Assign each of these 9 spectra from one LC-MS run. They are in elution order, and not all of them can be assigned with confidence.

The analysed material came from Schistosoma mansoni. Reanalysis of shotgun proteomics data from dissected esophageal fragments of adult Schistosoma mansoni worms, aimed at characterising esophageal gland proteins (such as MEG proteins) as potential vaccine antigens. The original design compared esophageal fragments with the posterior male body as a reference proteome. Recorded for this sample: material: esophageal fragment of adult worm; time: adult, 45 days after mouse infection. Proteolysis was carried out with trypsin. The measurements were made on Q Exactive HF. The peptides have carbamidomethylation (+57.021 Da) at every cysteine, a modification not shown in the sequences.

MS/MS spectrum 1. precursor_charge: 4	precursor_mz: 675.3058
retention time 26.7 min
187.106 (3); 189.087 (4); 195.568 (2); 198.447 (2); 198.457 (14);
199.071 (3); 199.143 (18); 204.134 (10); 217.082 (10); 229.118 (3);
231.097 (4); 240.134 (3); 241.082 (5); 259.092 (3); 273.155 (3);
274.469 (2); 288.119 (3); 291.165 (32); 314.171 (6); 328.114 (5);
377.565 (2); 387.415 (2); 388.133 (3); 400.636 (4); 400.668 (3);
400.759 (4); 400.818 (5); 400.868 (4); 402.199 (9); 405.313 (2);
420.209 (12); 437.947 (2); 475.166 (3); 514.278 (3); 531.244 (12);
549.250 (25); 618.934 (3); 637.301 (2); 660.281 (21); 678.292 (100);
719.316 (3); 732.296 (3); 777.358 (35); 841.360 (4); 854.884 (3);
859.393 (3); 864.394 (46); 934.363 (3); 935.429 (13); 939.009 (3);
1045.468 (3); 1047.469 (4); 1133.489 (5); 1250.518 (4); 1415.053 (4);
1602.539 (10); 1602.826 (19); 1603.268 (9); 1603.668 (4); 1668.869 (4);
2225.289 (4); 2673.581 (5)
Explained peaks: [(187.106, "y_2-NH3"), (189.087, "internal-DT-CO"), (199.071, "internal-DT-H2O"), (199.143, "b_2"), (204.134, "y_2"), (217.082, "internal-DT"), (229.118, "internal-VE"), (231.097, "internal-TE"), (241.082, "internal-EE-H2O"), (259.092, "internal-EE"), (273.155, "y_3-H2O"), (288.119, "internal-TAD"), (291.165, "y_3"), (314.171, "b_3"), (388.133, "internal-EEE"), (402.199, "y_4-H2O"), (420.209, "y_4"), (475.166, "internal-DTEE"), (531.244, "y_5-H2O"), (549.250, "y_5"), (660.281, "y_6-H2O"), (678.292, "y_6"), (777.358, "y_7"), (864.394, "y_8"), (935.429, "y_9"), (1045.468, "b_9"), (1133.489, "y_11-H2O")]
Top hit: VVDTEEKEDSKTADSEASVEEESGK
How sure: 90%
Mods: none; Chemical formula: C108H176N28O52; Precursor mass error: -1.8 ppm

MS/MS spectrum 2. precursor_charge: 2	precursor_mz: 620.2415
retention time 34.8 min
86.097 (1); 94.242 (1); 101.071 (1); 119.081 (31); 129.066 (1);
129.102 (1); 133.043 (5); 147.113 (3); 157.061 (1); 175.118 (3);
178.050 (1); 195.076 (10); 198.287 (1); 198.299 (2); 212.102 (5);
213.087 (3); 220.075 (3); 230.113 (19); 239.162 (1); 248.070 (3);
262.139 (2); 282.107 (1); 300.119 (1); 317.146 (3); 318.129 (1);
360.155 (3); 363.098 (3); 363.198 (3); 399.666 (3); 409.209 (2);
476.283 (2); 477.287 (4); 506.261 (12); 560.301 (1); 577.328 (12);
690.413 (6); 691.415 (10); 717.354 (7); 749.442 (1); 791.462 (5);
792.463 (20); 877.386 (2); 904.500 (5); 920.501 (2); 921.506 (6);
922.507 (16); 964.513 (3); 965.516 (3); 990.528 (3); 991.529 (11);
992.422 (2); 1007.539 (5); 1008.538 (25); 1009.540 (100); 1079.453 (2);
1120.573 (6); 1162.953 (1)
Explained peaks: [(129.102, "y_1-H2O"), (133.043, "a_1"), (147.113, "y_1"), (220.075, "a_2"), (248.070, "b_2"), (262.139, "y_2"), (363.098, "b_3"), (409.209, "y_3"), (506.261, "y_4"), (717.354, "y_6"), (877.386, "y_7"), (992.422, "y_8"), (1079.453, "y_9")]
Top hit: CSDCPNPFDK
How sure: 90%
Mods: only the fixed ones; Chemical formula: C50H74N14O19S2; Precursor mass error: -0.9 ppm; Protein match: DIF_5 (B8Y6H3); Location: 30-39
Further peaks fit a co-eluting peptide: TQSETLTLTSR, charge 2, m/z 618.82; its peaks: y_1 175.118, b_2 230.113, b_3 317.146, y_3 363.198, y_4 476.283, y_5 577.328, y_6 690.413, y_7 791.462, y_8 920.501, y_9 1007.539

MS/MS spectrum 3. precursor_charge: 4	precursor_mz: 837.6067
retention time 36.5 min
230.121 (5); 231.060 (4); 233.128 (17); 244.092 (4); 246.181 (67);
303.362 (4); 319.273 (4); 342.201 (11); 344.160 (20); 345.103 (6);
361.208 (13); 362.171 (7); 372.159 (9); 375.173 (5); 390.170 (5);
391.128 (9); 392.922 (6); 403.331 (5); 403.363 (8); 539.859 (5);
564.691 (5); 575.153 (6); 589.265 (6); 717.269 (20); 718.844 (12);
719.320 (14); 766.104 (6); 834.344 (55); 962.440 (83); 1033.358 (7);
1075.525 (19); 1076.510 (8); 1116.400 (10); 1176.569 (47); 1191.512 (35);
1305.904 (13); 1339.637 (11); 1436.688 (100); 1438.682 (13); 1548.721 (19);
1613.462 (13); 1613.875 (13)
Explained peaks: [(231.060, "internal-DD"), (244.092, "internal-NE"), (246.181, "y_2"), (342.201, "b_3"), (344.160, "internal-PYT-H2O"), (345.103, "internal-DDN"), (361.208, "y_3"), (362.171, "internal-PYT"), (372.159, "internal-EIM[+15.9949]-H2O"), (390.170, "internal-EIM[+15.9949]"), (391.128, "internal-M[+15.9949]NE"), (718.844, "y_12^2"), (719.320, "y_6"), (834.344, "y_7"), (962.440, "y_8"), (1075.525, "y_9"), (1176.569, "y_10"), (1339.637, "y_11"), (1436.688, "y_12")]
Top hit: VEIM[+15.9949]NEM[+15.9949]KSDDDNDDQPYTIKDENDDVK
How sure: 90%
Mods: oxidation on M4 and oxidation on M7; Chemical formula: C135H211N35O60S2; Precursor mass error: +0.0 ppm

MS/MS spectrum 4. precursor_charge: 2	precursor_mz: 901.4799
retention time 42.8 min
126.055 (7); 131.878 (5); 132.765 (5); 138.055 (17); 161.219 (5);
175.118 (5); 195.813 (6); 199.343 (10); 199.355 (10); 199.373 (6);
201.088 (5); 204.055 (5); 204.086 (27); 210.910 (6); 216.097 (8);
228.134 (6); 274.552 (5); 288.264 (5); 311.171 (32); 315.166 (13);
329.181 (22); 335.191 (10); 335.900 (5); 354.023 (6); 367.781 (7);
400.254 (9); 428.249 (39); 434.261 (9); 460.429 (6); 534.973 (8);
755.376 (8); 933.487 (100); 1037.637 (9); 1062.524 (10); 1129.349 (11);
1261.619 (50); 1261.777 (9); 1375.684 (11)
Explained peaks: [(216.097, "internal-SQ"), (228.134, "internal-QV"), (311.171, "b_3-H2O"), (315.166, "internal-SQV"), (329.181, "b_3"), (335.191, "y_3"), (400.254, "a_4"), (428.249, "b_4"), (434.261, "y_4"), (933.487, "y_9"), (1062.524, "y_10"), (1261.619, "y_12")]
Top hit: ISQVIAQEPSESVVTSK
How sure: 90%
Mods: none; Chemical formula: C77H132N20O29; Precursor mass error: -0.9 ppm; Protein match: Nuclear pore protein (G4VTQ5); Location: 462-478

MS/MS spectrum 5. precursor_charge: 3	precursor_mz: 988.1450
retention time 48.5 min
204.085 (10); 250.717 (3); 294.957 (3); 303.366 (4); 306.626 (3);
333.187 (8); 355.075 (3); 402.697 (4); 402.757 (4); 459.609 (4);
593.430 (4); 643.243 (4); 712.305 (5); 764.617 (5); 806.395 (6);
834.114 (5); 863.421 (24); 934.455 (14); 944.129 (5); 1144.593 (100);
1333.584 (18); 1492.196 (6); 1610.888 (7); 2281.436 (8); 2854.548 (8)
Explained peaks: [(333.187, "y_3"), (806.395, "y_8"), (863.421, "y_9"), (934.455, "y_10"), (1144.593, "y_12"), (1333.584, "b_12")]
Top hit: AASM[+15.9949]LDKVEENEPVSTTPLAGTTGVDASR
How sure: 60%
Alternatives: other [40%]

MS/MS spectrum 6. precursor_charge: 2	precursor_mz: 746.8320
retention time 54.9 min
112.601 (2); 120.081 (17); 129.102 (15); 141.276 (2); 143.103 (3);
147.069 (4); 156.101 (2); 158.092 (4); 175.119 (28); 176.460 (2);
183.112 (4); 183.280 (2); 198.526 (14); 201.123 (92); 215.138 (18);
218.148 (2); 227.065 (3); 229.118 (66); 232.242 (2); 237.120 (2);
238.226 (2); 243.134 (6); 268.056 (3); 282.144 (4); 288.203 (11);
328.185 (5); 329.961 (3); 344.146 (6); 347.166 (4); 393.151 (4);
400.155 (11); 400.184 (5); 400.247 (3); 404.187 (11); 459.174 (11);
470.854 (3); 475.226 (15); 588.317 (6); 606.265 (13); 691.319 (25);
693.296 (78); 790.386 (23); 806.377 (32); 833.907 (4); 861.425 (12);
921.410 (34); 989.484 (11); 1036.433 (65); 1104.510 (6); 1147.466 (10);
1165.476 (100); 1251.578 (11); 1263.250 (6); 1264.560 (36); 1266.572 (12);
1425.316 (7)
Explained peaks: [(158.092, "y_1-NH3"), (175.119, "y_1"), (201.123, "a_2"), (229.118, "b_2"), (328.185, "b_3"), (344.146, "internal-VED"), (347.166, "y_3"), (404.187, "y_4"), (459.174, "internal-VEDD"), (475.226, "y_5"), (606.265, "y_6"), (693.296, "y_7"), (806.377, "y_8"), (921.410, "y_9"), (1036.433, "y_10"), (1147.466, "y_11-H2O"), (1165.476, "y_11")]
Top hit: DIVEDDISMAGGDR
How sure: 99%
Mods: none; Chemical formula: C59H97N17O26S; Precursor mass error: -1.1 ppm

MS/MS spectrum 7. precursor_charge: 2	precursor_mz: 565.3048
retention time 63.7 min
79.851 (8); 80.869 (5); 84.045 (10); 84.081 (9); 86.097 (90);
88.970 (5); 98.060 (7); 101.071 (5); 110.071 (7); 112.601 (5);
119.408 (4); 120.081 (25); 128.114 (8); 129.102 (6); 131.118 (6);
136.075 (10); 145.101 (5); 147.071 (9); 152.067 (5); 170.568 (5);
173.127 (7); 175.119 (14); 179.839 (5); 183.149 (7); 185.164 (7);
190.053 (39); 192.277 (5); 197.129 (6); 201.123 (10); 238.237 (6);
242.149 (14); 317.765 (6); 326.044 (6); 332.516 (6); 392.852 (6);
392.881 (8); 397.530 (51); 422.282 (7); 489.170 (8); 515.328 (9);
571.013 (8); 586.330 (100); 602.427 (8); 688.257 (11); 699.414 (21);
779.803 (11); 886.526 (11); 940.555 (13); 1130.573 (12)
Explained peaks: [(84.045, "immonium Q-NH3"), (86.097, "immonium L/I"), (101.071, "immonium Q"), (173.127, "internal-SI-CO"), (175.119, "y_1"), (190.053, "b_1"), (201.123, "internal-SI"), (242.149, "internal-LQ"), (586.330, "y_5"), (699.414, "y_6"), (940.555, "y_8")]
Top hit: [+42.0106]-M[+15.9949]LQIPSINR
How sure: 95%
Mods: acetylation on the N-terminus and oxidation on M1; Chemical formula: C48H84N14O15S; Precursor mass error: -1.0 ppm; Protein match: Translation initiation factor eIF2B subunit beta (A0A3Q0KCL1); Location: 1-9

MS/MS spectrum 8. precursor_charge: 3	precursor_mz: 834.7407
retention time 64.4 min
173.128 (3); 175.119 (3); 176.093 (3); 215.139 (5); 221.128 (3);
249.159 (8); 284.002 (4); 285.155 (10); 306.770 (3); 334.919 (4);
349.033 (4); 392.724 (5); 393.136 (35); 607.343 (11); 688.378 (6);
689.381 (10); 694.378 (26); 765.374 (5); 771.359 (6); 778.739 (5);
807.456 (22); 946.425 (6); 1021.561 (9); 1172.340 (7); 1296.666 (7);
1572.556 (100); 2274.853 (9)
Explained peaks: [(249.159, "a_2"), (607.343, "y_5"), (694.378, "y_6"), (807.456, "y_7"), (1021.561, "y_9"), (1296.666, "y_12")]
Top hit: YLPETSDETIGSTSDVISPLSYK
How sure: 60%
Alternatives: other [40%]

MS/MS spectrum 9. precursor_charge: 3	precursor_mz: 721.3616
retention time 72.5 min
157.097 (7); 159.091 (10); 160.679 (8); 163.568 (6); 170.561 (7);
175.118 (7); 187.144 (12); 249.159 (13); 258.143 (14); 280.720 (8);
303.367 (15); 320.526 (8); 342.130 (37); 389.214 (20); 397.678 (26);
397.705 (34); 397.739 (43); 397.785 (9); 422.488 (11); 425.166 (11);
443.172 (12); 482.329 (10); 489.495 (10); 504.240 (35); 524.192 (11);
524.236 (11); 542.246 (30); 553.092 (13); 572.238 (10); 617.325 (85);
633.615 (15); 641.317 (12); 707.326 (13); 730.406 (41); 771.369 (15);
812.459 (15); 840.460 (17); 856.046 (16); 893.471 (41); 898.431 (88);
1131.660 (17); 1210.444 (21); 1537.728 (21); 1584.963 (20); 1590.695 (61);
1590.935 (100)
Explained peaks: [(159.091, "immonium W"), (258.143, "y_2-NH3"), (342.130, "internal-PDE"), (389.214, "y_3"), (504.240, "y_4"), (524.236, "b_5-H2O"), (542.246, "b_5"), (617.325, "y_5"), (641.317, "b_6"), (730.406, "y_6"), (893.471, "y_7"), (898.431, "b_8")]
Top hit: VPDETVWAVGSQYILDNQK
How sure: 90%
Mods: none; Chemical formula: C97H148N24O32; Precursor mass error: -2.9 ppm; Protein match: Voltage-dependent anion-selective channel protein 1 (G4VN15); Location: 212-230